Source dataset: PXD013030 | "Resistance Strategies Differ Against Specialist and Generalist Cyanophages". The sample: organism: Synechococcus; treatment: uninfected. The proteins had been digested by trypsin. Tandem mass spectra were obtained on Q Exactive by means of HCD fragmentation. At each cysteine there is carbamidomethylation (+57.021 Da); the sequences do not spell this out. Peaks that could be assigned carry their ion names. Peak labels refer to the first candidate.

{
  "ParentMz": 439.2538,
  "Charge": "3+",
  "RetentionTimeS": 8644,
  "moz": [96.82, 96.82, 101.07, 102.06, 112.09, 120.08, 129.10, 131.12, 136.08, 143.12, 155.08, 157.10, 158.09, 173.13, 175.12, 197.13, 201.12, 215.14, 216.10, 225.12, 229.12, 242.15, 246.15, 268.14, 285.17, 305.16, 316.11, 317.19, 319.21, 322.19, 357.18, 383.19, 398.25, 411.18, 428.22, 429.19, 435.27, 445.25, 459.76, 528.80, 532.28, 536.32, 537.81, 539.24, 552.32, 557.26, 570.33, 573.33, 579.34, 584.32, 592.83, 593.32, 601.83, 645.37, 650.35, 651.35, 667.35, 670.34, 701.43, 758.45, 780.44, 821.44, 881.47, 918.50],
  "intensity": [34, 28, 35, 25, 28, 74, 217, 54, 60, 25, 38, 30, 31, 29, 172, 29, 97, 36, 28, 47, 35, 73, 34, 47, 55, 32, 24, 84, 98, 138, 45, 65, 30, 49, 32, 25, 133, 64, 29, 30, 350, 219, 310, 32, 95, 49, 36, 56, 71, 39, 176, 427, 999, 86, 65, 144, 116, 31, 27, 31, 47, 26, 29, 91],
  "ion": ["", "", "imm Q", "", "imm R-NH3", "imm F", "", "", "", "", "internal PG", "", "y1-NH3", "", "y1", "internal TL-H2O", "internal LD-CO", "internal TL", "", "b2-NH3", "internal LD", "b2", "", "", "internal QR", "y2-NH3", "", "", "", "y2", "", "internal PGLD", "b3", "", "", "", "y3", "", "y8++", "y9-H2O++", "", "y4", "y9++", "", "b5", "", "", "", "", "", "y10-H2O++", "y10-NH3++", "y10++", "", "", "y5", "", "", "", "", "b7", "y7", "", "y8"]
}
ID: IQRPGLDTLFR [confident]
Elemental formula: C59H98N18O16
Calculated mass: 1314.7408 Da
Precursor error: -0.9 ppm
Intensity explained: 65%
Bonds covered: 10 of 10
Residues the ladder does not order: none
Another precursor seems to contribute: EADLQLLSQAAR, 3+, precursor 438.91. Ions: y2 246.15, b3 316.11, y3 317.19, b4 429.19, y4 445.25, y5 532.28, b5 557.26, y6 645.37, b6 670.34, y7 758.45